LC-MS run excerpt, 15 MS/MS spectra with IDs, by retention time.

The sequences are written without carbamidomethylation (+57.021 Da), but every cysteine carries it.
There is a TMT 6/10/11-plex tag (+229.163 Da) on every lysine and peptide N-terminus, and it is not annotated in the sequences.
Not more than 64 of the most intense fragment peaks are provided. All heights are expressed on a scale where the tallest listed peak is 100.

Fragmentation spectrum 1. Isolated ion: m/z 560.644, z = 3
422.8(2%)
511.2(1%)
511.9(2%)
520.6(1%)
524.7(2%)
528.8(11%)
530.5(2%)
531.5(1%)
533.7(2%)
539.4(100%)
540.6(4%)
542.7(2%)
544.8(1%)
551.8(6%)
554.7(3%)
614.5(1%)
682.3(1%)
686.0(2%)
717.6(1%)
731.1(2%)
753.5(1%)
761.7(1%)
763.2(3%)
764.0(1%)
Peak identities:
mz,ion
554.7,prec-H2O 3+
Peptide matches: {"KQEM[Oxidation]AETAAAR": "fairly confident"}
Formula: C64[13C]8H124N18[15N]2O23S; Species: Paratrimastix pyriformis

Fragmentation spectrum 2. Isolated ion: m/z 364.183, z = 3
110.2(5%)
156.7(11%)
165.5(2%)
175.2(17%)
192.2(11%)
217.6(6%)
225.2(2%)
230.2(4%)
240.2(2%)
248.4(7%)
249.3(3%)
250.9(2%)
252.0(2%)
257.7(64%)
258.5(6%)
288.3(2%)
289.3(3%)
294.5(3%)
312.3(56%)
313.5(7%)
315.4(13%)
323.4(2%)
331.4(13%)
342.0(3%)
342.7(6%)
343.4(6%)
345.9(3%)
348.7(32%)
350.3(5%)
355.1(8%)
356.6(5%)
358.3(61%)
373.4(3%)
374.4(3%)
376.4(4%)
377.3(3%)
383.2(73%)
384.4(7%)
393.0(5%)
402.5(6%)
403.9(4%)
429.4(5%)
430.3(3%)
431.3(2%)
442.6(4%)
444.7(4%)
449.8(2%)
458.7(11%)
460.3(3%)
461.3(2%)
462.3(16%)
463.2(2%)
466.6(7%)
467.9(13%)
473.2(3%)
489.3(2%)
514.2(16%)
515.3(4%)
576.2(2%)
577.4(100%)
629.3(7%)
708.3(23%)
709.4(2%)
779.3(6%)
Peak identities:
mz,ion
175.2,y1
312.3,y2
156.7,y2 2+
383.2,y3
192.2,y3 2+
514.2,y4
257.7,y4 2+
629.3,y5
315.4,y5 2+
331.4,b1
462.3,b2
577.4,b3
708.3,b4
779.3,b5
458.7,b6 2+
358.3,prec-H2O 3+
384.4,y3 iso1
463.2,b2 iso1
515.3,y4 iso1
709.4,b4 iso1
Peptide matches: {"TMDMAHR": "confident"}
Formula: C41[13C]4H76N13[15N]O13S2; Species: Paratrimastix pyriformis

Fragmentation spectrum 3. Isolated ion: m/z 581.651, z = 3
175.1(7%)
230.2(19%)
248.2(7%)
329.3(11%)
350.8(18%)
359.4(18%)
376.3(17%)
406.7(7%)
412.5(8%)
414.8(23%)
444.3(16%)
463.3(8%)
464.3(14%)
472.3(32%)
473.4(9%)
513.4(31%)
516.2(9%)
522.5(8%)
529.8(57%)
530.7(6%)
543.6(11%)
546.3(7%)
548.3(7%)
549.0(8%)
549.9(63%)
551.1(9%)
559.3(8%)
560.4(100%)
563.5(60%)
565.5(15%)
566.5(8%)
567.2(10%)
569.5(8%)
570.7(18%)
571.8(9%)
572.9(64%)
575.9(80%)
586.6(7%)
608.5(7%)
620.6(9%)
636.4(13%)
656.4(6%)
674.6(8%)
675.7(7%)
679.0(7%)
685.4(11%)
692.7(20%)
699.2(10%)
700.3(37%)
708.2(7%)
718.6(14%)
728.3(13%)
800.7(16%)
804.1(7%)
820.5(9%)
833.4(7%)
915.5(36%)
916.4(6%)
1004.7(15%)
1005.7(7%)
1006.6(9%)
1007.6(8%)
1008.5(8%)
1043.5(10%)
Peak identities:
mz,ion
175.1,y1
359.4,y3
685.4,y6
800.7,y7
915.5,y8
1043.5,y9
522.5,y9 2+
464.3,b2
563.5,b3
700.3,b4
350.8,b4 2+
414.8,b5 2+
529.8,b7 2+
636.4,b9 2+
692.7,b10 2+
728.3,b11 2+
513.4,y9-H2O 2+
463.3,b6-H2O 2+
472.3,y4 or b6 2+
575.9,prec-H2O 3+
916.4,y8 iso1
Peptide matches: {"AYVHQDDVNLAIR": "confident"}
Formula: C74[13C]4H124N21[15N]O23; Species: Paratrimastix pyriformis

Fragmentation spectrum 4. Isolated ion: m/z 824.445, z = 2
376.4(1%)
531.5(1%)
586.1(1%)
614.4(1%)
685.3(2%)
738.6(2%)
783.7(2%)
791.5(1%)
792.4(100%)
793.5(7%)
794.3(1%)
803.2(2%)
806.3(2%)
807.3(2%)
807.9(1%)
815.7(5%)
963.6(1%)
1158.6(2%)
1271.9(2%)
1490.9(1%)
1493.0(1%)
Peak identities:
mz,ion
376.4,y1
738.6,y4
1158.6,y7
815.7,prec-H2O 2+
Peptide matches: {"M[Oxidation]IYQEFQSK": "fairly confident"}
Formula: C69[13C]8H120N14[15N]2O21S; Species: Paratrimastix pyriformis

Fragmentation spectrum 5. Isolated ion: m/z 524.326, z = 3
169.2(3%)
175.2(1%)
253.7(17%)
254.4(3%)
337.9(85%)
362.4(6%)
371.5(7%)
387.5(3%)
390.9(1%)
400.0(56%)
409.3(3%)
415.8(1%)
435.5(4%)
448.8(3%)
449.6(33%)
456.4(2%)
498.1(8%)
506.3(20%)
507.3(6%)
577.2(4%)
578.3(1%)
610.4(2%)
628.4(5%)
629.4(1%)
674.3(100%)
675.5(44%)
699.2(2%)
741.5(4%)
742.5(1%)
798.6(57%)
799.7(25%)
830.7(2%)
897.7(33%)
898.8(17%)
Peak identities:
mz,ion
175.2,y1
409.3,y3
506.3,y4
253.7,y4 2+
577.2,y5
674.3,y6
337.9,y6 2+
387.5,y7 2+
456.4,b2
628.4,b4
741.5,b5
798.6,b6
400.0,b6 2+
897.7,b7
449.6,b7 2+
498.1,b8 2+
699.2,b12 2+
610.4,b4-H2O
507.3,y4 iso1
578.3,y5 iso1
629.4,b4 iso1
675.5,y6 iso1
742.5,b5 iso1
799.7,b6 iso1
898.8,b7 iso1
Peptide matches: {"ILATLGVPAPPHR": "confident"}
Formula: C70[13C]4H124N19[15N]O17; Species: Paratrimastix pyriformis

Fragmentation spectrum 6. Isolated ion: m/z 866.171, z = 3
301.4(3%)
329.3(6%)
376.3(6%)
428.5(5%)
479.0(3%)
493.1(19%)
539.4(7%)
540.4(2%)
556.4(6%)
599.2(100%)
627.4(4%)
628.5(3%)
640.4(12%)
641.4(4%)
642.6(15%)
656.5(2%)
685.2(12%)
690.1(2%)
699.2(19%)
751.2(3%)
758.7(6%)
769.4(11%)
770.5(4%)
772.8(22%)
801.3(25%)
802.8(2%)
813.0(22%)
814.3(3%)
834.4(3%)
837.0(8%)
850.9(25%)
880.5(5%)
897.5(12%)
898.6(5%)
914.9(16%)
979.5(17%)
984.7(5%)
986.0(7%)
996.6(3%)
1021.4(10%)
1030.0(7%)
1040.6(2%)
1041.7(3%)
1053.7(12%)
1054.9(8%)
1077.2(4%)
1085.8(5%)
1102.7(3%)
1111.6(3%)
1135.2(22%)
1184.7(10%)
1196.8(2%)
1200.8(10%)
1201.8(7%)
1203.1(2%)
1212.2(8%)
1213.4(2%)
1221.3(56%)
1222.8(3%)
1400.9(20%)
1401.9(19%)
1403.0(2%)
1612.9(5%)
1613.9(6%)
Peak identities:
mz,ion
376.3,y1
640.4,y3
769.4,y4
897.5,y5
996.6,y6
1053.7,y7
1200.8,y8
1400.9,y10
758.7,y11 2+
1612.9,y12
1021.4,y14 2+
329.3,b1
428.5,b2
556.4,b3
627.4,b4
984.7,b5
493.1,b5 2+
1196.8,b7
599.2,b7 2+
642.6,b8 2+
699.2,b9 2+
772.8,b10 2+
801.3,b11 2+
850.9,b12 2+
914.9,b13 2+
880.5,y5-NH3
690.1,b9-H2O 2+
301.4,a1
979.5,y6-NH3 or b14 2+
641.4,y3 iso1
770.5,y4 iso1
898.6,y5 iso1
1201.8,y8 iso1
1401.9,y10 iso1
1613.9,y12 iso1
Peptide matches: {"VVQAKPDSIFGVQETYK": "confident"}
Formula: C111[13C]12H197N24[15N]3O33; Species: Paratrimastix pyriformis

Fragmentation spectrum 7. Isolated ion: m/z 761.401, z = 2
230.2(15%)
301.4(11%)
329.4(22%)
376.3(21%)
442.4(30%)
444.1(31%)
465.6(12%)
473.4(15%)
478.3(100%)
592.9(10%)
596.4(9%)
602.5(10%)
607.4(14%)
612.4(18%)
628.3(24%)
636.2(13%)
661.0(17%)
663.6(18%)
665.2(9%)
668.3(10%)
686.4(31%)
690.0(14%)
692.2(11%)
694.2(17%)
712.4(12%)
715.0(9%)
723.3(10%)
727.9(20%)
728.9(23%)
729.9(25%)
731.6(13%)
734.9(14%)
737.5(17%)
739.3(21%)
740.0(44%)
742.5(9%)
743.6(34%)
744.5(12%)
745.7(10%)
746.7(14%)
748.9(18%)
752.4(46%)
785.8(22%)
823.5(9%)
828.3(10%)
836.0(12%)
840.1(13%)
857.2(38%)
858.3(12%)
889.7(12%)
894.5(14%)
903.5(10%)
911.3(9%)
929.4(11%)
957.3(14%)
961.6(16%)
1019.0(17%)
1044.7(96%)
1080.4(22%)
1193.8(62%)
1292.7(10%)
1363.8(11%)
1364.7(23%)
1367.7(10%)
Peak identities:
mz,ion
478.3,y4
694.2,y6
894.5,y8
1080.4,y9
1193.8,y10
329.4,b1
442.4,b2
628.3,b3
828.3,b5
929.4,b6
1044.7,b7
301.4,a1
752.4,prec-H2O 2+
Peptide matches: {"VLWEATDTAMR": "confident"}
Formula: C64[13C]4H109N16[15N]O20S; Species: Paratrimastix pyriformis

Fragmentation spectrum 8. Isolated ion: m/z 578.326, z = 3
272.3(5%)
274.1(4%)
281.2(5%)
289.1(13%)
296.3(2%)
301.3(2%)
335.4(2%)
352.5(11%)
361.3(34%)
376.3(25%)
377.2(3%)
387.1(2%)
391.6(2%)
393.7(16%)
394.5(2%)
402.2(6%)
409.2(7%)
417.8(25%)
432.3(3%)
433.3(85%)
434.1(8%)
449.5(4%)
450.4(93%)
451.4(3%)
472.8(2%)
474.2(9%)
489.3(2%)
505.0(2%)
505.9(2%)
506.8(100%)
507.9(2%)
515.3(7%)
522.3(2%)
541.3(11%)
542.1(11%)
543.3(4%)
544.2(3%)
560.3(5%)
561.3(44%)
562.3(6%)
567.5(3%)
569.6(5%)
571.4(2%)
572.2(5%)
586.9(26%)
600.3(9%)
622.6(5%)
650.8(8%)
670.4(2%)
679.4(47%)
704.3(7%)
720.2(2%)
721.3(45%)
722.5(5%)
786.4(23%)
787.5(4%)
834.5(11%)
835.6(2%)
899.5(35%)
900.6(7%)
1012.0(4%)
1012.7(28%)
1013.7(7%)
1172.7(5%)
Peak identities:
mz,ion
376.3,y1
433.3,y2
561.3,y3
281.2,y3 2+
721.3,y4
361.3,y4 2+
834.5,y5
417.8,y5 2+
474.2,y6 2+
567.5,y7 2+
301.3,b1
600.3,b4
786.4,b5
393.7,b5 2+
899.5,b6
450.4,b6 2+
1012.7,b7
506.8,b7 2+
1172.7,b8
586.9,b8 2+
650.8,b9 2+
679.4,b10 2+
704.3,y4-NH3
670.4,b10-H2O 2+
377.2,y1 iso1
434.1,y2 iso1
562.3,y3 iso1
722.5,y4 iso1
787.5,b5 iso1
835.6,y5 iso1
900.6,b6 iso1
1013.7,b7 iso1
Peptide matches: {"APAMWLLCQGK": "confident"}
Formula: C73[13C]8H131N17[15N]2O18S2; Species: Paratrimastix pyriformis

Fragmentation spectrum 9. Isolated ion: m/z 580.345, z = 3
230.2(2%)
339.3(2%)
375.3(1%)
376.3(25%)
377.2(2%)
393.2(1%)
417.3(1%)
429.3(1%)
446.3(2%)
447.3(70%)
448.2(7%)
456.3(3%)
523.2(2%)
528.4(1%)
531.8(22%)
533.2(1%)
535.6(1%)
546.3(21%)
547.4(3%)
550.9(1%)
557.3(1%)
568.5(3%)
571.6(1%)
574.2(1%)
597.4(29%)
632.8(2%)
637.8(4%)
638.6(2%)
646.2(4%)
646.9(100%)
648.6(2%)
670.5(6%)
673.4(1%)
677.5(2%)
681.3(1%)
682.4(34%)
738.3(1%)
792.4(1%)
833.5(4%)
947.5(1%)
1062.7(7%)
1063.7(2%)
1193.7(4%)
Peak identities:
mz,ion
376.3,y1
447.3,y2
546.3,y3
456.3,b2
670.5,b4
833.5,b5
1062.7,b7
531.8,b7 2+
1193.7,b8
597.4,b8 2+
646.9,b9 2+
682.4,b10 2+
637.8,b9-H2O 2+
377.2,y1 iso1
448.2,y2 iso1
547.4,y3 iso1
1063.7,b7 iso1
Peptide matches: {"ILTLYNDMVAK": "confident"}
Formula: C74[13C]8H137N15[15N]2O21S; Species: Paratrimastix pyriformis

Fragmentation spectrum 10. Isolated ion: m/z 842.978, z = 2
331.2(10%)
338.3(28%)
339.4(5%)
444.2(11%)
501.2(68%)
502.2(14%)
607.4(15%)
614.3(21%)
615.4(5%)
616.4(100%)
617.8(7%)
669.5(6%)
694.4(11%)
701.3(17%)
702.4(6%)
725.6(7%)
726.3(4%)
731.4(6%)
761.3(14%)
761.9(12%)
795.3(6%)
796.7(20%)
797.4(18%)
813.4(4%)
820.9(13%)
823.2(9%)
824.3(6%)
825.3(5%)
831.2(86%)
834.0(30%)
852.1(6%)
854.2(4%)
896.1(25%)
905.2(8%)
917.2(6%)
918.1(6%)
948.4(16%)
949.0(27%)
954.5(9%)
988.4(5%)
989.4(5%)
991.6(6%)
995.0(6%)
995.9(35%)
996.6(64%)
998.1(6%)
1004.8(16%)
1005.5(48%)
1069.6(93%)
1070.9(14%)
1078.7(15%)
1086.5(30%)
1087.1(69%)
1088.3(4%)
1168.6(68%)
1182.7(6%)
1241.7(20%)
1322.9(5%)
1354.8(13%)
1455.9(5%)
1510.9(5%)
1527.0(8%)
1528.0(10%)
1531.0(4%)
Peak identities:
mz,ion
616.4,y6
731.4,y7
991.6,y9
1078.7,y10
1241.7,y11
1354.8,y12
331.2,b1
444.2,b2
607.4,b3
694.4,b4
954.5,b6
1069.6,b7
1182.7,b8
1510.9,b12
1322.9,b10-H2O
813.4,a5
834.0,prec-H2O 2+
Peptide matches: {"TLYSFLDLGTIGR": "confident"}
Formula: C75[13C]4H126N17[15N]O22; Species: Paratrimastix pyriformis

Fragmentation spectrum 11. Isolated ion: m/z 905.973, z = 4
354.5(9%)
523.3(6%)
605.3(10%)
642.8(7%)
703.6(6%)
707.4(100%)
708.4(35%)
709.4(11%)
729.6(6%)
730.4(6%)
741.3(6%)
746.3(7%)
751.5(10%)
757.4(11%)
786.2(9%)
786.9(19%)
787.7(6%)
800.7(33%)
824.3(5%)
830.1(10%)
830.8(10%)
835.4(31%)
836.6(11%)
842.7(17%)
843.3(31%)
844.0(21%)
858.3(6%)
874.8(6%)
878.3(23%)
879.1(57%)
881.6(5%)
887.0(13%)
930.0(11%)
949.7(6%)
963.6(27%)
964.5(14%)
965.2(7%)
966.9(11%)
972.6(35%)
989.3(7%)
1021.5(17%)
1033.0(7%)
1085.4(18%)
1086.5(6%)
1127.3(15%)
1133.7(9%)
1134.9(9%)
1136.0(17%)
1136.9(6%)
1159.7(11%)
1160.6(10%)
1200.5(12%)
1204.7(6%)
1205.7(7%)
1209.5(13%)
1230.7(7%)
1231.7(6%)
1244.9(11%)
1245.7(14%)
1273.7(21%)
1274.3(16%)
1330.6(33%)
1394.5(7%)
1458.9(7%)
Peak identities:
mz,ion
523.3,y2
707.4,y4
354.5,y4 2+
835.4,y5
1133.7,y8
1204.7,y9
1458.9,b10
786.9,b11 2+
843.3,b12 2+
878.3,b13 2+
1085.4,b18 2+
1136.0,b19 2+
1244.9,b21 2+
963.6,y6 or b15 2+
1200.5,b20-NH3 2+ or b20-H2O 2+
1209.5,b8-H2O or b20 2+
708.4,y4 iso1
836.6,y5 iso1
Peptide matches: {"MPHEQFLDACLLAGLDGATFAGLQQPSFK": "fairly confident"}
Formula: C158[13C]8H256N38[15N]2O46S2; Species: Paratrimastix pyriformis

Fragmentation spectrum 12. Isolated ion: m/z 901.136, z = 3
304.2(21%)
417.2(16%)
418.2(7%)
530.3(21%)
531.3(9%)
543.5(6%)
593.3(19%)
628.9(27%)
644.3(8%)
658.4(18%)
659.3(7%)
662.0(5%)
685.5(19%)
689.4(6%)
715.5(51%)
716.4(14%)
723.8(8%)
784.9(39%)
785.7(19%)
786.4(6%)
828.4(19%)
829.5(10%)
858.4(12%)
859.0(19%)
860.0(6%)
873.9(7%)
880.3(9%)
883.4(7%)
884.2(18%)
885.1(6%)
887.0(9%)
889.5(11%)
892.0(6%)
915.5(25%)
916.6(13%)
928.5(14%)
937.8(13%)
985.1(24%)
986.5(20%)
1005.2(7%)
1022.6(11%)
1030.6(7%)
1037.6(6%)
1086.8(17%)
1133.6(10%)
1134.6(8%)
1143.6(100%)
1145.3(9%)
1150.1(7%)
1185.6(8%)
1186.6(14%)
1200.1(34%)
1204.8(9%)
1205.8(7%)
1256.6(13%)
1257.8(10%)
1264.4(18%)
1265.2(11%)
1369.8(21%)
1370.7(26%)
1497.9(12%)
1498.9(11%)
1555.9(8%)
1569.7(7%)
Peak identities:
mz,ion
304.2,y2
417.2,y3
530.3,y4
658.4,y5
715.5,y6
915.5,y8
986.5,y9
1133.6,y10
1204.8,y11
723.8,y13 2+
644.3,b4
1185.6,b9
1256.6,b10
628.9,b10 2+
1369.8,b11
685.5,b11 2+
1497.9,b12
784.9,b13 2+
858.4,b14 2+
1022.6,b18 2+
1086.8,b19 2+
1200.1,b21 2+
1264.4,b22 2+
1186.6,y11-H2O
985.1,b17-H2O 2+
828.4,b6 or y7
928.5,b16-H2O 2+ or y17-H2O 2+
937.8,y17 2+ or b16 2+
531.3,y4 iso1
659.3,y5 iso1
716.4,y6 iso1
916.6,y8 iso1
1134.6,y10 iso1
1205.8,y11 iso1
1257.8,b10 iso1
1498.9,b12 iso1
Peptide matches: {"AIDDPSEEVALQAM[Oxidation]ASLGQLLER": "confident"}
Formula: C112[13C]4H194N29[15N]O41S; Species: Paratrimastix pyriformis

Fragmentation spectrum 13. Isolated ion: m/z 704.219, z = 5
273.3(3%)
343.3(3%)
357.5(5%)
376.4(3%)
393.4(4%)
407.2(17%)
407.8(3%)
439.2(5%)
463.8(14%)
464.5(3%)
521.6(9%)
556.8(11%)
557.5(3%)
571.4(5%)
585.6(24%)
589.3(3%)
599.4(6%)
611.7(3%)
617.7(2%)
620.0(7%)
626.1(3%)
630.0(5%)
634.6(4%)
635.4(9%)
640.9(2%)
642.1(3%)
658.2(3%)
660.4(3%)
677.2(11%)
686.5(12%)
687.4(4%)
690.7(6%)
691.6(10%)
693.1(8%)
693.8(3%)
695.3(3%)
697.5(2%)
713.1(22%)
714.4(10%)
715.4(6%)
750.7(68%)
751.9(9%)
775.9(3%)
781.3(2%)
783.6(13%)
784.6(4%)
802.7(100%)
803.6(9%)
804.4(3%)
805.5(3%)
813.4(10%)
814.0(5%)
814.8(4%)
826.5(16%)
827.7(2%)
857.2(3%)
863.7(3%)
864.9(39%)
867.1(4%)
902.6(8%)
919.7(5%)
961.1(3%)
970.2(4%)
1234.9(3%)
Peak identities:
mz,ion
376.4,y1
713.1,y16 3+
750.7,y17 3+
783.6,y18 3+
802.7,y19 3+
826.5,y20 3+
864.9,y21 3+
599.4,b3
714.4,b4
813.4,b5
407.2,b5 2+
463.8,b6 2+
521.6,b7 2+
556.8,b8 2+
585.6,b9 2+
691.6,b11 2+
571.4,a3
686.5,y8 2+ or a4
Peptide matches: {"QIQDVIDAGVIPTLIGLLGHGESDIKK": "confident"}
Formula: C150[13C]12H273N36[15N]3O46; Species: Paratrimastix pyriformis

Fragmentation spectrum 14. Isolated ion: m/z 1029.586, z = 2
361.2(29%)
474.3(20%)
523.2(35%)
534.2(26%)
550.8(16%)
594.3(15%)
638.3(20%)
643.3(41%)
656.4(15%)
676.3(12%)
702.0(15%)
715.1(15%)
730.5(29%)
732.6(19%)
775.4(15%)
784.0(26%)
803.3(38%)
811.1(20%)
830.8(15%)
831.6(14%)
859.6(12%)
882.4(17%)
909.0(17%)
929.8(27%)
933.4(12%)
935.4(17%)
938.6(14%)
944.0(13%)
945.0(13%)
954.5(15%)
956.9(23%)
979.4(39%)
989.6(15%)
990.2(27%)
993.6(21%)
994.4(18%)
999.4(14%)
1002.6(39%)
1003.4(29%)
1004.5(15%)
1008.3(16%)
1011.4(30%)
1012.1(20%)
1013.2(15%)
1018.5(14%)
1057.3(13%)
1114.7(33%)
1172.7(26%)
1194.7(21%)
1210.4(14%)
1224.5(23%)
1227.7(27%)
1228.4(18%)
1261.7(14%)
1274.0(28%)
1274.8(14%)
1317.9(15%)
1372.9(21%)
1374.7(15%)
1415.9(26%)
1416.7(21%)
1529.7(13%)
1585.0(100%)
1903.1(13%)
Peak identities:
mz,ion
643.3,y7
1114.7,y11
1227.7,y12
1374.7,y13
1585.0,y15
361.2,b1
474.3,b2
1415.9,b10
656.4,a4
1416.7,b10 iso1
Peptide matches: {"MLPLFLNELDLGAVGAR": "fairly confident"}
Formula: C91[13C]4H157N22[15N]O25S; Species: Paratrimastix pyriformis

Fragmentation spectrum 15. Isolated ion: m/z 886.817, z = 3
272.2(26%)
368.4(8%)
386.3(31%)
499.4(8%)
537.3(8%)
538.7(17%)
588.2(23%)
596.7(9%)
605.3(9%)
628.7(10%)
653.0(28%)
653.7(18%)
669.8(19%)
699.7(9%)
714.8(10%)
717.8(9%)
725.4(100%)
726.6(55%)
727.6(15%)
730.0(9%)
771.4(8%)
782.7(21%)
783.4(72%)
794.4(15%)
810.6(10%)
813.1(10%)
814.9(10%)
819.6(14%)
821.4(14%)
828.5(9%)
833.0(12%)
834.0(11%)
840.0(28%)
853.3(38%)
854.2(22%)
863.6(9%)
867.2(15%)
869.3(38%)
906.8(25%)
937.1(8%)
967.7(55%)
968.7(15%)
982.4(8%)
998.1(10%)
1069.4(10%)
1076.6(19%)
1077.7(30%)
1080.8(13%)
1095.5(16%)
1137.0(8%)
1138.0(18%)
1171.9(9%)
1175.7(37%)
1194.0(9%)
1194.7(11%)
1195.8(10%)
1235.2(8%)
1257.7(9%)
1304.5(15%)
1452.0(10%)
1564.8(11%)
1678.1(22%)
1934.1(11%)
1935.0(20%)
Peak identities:
mz,ion
272.2,y2
386.3,y3
499.4,y4
725.4,y6
853.3,y7
1076.6,b8
1175.7,b9
653.0,b10 2+
1564.8,b12
783.4,b12 2+
1678.1,b13
1934.1,b15
967.7,b15 2+
1080.8,b17 2+
1137.0,b18 2+
1077.7,y9-NH3
854.2,y7 iso1
Peptide matches: {"TDPYSIGLVEFLLQQPELNPR": "confident"}
Formula: C119[13C]4H193N28[15N]O36; Species: Paratrimastix pyriformis

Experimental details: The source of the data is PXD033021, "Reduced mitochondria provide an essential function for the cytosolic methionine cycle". Sample: Paratrimastix pyriformis. Sample conditions: material: cells; tmt channels: differential centrifugation subcellular fractions (LOPIT). Protease: trypsin. Instrument used: Orbitrap Fusion. Fragmentation used: CID. MS2 resolution: low (0.5 m/z tolerance).